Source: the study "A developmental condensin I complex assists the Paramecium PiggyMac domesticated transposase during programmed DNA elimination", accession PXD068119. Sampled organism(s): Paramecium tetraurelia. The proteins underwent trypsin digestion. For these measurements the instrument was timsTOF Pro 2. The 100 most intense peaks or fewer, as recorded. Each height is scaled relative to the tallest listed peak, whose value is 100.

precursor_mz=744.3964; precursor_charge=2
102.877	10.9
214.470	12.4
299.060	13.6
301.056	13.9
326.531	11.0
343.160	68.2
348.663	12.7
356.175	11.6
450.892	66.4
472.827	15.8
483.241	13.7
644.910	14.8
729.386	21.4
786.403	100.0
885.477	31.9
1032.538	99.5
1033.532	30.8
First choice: NDLIFVGPSADAIR
Reliability: 0.90
Alternative assignments: none
Error: +0.2 ppm | Share of listed intensity explained: 59% | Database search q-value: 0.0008 | Protein: Uncharacterized protein (GSPATT00017661001, A0DJV0) | Protein positions: 100-113 | Organism: Paramecium tetraurelia | Order not fixed by the main ion series: N1-L3, P8-R14
Explained peaks:
mz,ion
343.160,b3
729.386,y7
786.403,y8
885.477,y9
1032.538,y10